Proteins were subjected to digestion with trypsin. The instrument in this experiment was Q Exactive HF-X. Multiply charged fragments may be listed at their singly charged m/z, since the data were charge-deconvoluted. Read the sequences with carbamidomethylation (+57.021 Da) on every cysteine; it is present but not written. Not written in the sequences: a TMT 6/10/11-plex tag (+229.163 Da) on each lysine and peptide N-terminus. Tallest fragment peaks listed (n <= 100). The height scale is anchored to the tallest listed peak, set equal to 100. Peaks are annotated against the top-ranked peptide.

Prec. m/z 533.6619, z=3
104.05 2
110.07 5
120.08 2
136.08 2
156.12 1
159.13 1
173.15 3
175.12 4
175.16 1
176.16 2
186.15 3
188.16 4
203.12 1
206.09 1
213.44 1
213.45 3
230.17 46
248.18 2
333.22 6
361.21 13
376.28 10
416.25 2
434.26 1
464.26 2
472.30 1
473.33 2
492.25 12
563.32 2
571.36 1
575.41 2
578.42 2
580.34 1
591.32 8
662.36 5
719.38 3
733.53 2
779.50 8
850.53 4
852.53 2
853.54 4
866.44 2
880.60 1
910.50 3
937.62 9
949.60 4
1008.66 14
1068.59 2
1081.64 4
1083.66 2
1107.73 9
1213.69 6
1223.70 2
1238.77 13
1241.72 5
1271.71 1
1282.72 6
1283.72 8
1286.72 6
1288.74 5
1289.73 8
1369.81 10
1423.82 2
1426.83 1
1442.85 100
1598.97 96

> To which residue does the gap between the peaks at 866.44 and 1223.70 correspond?
They sit 357.26 apart, and that matches lysine (K) with a TMT 6/10/11-plex tag (residue mass 357.26).

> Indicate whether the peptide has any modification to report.
Modifications to report: none.

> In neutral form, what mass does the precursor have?
Multiplying (m/z − 1.00728) by 3 gives a neutral mass of 1597.964 Da.

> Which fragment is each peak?
y(1) +K 376.28 | y(2) +K 733.53 | y(3) +F 880.60 | y(4) +G 937.62 | y(5) +A 1008.66 | y(6) +V 1107.73 | y(7) +M 1238.77 | b(1) +M 361.21 | b(2) +M 492.25 | b(3) +V 591.32 | b(4) +A 662.36 | b(5) +G 719.38 | b(6) +F 866.44 | b(7) +K 1223.70 | a(1) 333.22 | a(2) 464.26 | a(3) 563.32 | prec 1598.97 | M immonium 104.05 | F immonium 120.08 | whole tag 230.17

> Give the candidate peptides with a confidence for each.
MMVAGFKK
Confidence: almost certain
Not ruled out: none

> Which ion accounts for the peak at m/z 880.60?
m/z 880.60 corresponds to y(3), i.e. the last 3 residues (FKK), charge 1+.